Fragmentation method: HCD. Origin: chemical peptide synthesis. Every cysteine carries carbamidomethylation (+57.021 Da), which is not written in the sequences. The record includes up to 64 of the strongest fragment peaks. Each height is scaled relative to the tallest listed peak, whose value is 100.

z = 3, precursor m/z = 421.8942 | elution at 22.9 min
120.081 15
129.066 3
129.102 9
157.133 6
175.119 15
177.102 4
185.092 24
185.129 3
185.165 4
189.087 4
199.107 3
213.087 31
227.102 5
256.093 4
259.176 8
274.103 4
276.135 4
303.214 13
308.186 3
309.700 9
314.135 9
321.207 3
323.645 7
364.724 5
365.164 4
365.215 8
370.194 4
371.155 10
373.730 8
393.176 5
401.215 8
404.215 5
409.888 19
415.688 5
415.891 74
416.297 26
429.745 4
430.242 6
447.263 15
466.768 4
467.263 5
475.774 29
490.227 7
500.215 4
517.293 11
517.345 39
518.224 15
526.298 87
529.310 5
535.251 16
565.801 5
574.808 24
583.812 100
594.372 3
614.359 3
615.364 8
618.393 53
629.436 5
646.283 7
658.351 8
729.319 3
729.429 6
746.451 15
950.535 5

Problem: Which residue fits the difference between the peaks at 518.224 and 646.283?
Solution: Observed 128.059, residue mass 128.059, matched to glutamine (Q).

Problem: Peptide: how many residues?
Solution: Peptide length = 11 residues.

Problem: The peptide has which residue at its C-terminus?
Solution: It is arginine (R).

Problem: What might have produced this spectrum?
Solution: PDTGFQTTIKR (confidence 99%)

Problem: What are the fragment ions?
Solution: 175.12 (y1); 303.21 (y2); 416.30 (y3); 517.35 (y4); 259.18 (y4(2+)); 618.39 (y5); 309.70 (y5(2+)); 746.45 (y6); 373.73 (y6(2+)); 447.26 (y7(2+)); 950.54 (y8); 475.77 (y8(2+)); 526.30 (y9(2+)); 583.81 (y10(2+)); 213.09 (b2); 314.14 (b3); 371.16 (b4); 518.22 (b5); 646.28 (b6); 729.43 (y6-17); 364.72 (y6-18(2+)); 365.22 (y6-17(2+)); 466.77 (y8-18(2+)); 467.26 (y8-17(2+)); 517.29 (y9-18(2+)); 574.81 (y10-18(2+)); 500.22 (b5-18); 729.32 (b7-18); 185.09 (a2); 490.23 (a5); 415.89 (prec-18(3+)); 256.09 (internal DTG-18); 274.10 (internal DTG); 276.14 (internal FQ); 120.08 (immonium F)